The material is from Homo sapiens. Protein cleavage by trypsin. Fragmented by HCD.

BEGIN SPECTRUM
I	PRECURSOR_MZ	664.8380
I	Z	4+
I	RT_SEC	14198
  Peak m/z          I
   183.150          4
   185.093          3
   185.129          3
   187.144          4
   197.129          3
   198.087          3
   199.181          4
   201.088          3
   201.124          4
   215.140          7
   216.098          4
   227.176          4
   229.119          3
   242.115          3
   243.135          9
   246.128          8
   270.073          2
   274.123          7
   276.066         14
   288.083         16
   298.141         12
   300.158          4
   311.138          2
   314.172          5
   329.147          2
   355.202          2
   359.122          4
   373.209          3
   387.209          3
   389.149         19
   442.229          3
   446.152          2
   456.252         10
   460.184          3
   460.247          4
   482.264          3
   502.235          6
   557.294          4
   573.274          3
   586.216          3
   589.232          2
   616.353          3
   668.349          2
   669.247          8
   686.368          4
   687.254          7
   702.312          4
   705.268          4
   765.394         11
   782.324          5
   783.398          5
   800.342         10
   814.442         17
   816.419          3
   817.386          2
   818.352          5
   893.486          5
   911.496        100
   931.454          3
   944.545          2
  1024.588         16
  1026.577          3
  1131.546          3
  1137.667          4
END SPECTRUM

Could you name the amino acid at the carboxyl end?
Lysine, written K.

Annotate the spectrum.
m/z 911.496: y8
m/z 389.149: internal LDC[Carbamidomethyl]
m/z 814.442: y7
m/z 1024.588: y9
m/z 288.083: b3
m/z 276.066: internal DC[Carbamidomethyl]
m/z 800.342: b9-H2O
m/z 456.252: y8++
m/z 243.135: internal LE
m/z 246.128: internal C[Carbamidomethyl]I-CO
m/z 687.254: b8-H2O
m/z 215.140: internal TL
m/z 274.123: internal C[Carbamidomethyl]I
m/z 502.235: internal LDC[Carbamidomethyl]I
m/z 818.352: b9
m/z 893.486: y8-H2O
m/z 314.172: internal LEA
m/z 460.247: y4
m/z 705.268: b8
m/z 300.158: y5-NH3++
m/z 199.181: internal LL-CO
m/z 187.144: internal TL-CO
m/z 227.176: internal LL
m/z 359.122: b4
m/z 201.124: internal LD-CO
m/z 1137.667: y10
m/z 216.098: internal ASG
m/z 198.087: internal ASG-H2O
m/z 201.088: internal EA
m/z 229.119: internal LD
m/z 586.216: b7-H2O
m/z 616.353: y5
m/z 197.129: internal TL-H2O
m/z 387.209: internal C[Carbamidomethyl]IL
m/z 931.454: b10
m/z 442.229: y4-H2O
m/z 185.129: internal AL
m/z 373.209: internal GTTL
m/z 270.073: b3-H2O
m/z 446.152: b5

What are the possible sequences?
DGN[Deamidated]ASGTTLLEALDC[Carbamidomethyl]ILPPTRPTDK (0.99)

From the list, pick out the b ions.
b3, b4, b5, b8, b9 and b10.